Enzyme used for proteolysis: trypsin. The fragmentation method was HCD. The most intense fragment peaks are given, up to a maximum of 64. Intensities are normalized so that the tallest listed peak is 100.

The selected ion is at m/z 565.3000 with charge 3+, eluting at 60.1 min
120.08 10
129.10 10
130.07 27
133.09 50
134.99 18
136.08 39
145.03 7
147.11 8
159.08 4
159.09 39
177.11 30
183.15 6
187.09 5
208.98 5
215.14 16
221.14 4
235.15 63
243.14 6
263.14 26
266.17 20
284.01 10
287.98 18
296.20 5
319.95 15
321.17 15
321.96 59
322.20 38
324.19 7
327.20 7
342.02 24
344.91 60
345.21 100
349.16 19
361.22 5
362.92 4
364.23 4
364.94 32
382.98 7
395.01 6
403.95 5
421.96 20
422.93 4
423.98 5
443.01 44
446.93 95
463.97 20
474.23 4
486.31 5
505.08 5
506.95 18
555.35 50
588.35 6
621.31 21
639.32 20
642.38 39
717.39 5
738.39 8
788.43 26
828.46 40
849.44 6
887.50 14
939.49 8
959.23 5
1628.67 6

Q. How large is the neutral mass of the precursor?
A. Multiplying (m/z − 1.00728) by 3 gives a neutral mass of 1692.878 Da.

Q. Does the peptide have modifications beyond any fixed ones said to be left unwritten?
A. No, nothing to report.

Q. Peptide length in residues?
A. Length: 15 residues.

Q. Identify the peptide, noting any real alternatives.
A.
* YVFATGVQWSPIPTK [90%]

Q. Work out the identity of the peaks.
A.
| m/z | ion |
|---|---|
| 120.08 | imm(F) |
| 129.10 | y1-H2O+ |
| 136.08 | imm(Y) |
| 147.11 | y1+ |
| 159.09 | imm(W) |
| 221.14 | y4-NH3++ |
| 235.15 | a2+ |
| 263.14 | b2+ |
| 327.20 | y3-H2O+ |
| 345.21 | y3+ |
| 555.35 | y5+ |
| 621.31 | b6-H2O+ |
| 639.32 | b6+ |
| 642.38 | y6+ |
| 738.39 | b7+ |
| 828.46 | y7+ |
| 939.49 | y8-NH3+ |

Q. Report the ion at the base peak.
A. Peak at m/z 345.21, assigned y3+: the last 3 residues (PTK), charge 1+.

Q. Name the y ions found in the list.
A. y1, y3, y5, y6 and y7.